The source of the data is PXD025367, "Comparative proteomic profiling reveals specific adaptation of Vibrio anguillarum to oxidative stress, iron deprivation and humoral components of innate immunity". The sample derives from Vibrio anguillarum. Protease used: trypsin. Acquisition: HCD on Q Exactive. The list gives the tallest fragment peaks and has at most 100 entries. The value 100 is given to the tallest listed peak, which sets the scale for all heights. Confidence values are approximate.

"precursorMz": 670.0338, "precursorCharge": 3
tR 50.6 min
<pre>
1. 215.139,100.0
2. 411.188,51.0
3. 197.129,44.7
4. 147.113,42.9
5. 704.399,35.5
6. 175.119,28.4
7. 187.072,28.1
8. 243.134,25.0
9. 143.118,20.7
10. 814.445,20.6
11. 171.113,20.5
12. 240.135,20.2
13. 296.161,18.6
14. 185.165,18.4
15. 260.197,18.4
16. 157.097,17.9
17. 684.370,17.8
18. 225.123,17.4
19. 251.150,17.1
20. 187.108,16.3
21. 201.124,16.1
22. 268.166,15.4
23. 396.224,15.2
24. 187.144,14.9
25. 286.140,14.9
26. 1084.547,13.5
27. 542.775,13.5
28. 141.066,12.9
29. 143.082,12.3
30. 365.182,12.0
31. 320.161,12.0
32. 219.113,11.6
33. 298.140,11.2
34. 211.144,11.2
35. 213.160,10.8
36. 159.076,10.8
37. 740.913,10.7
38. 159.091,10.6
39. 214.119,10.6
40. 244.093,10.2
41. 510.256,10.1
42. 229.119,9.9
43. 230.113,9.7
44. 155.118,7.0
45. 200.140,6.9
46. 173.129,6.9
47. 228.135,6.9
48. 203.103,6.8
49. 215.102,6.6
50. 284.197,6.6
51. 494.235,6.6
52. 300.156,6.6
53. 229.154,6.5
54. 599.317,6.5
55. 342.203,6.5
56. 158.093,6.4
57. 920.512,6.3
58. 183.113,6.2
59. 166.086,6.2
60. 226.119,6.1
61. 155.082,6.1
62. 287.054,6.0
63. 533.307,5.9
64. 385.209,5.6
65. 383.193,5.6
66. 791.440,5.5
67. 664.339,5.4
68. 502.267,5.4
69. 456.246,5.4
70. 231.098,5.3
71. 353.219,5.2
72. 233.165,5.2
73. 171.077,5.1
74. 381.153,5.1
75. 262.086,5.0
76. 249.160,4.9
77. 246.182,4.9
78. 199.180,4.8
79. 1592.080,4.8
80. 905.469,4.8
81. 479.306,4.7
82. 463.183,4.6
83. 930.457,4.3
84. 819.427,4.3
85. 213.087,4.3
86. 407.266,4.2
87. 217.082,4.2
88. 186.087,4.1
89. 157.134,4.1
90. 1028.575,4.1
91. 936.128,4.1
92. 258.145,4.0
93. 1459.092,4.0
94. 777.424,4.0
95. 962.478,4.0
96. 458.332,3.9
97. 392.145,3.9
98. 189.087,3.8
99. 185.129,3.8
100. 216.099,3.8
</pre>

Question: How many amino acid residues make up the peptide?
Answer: A total of 18 residues.

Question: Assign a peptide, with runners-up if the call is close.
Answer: ELADVIGILHQDPEAFLK (secure, 99%)

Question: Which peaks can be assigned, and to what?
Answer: y1 147.11 | y2 260.20 | y3 407.27 | y6 704.40 | y7 819.43 | y9 1084.55 | y9++ 542.78 | y10++ 599.32 | y12++ 684.37 | y13++ 740.91 | b2 243.13 | y8-NH3 930.46 | b2-H2O 225.12 | b3-H2O 296.16 | b4-H2O 411.19 | b5-H2O 510.26 | a2 215.14 | int IGI 284.20 | int ADV 286.14 | int PEA 298.14 | int LAD 300.16 | int HQD 381.15 | int DVIG 385.21 | int LHQD 494.24

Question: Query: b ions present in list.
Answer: b2.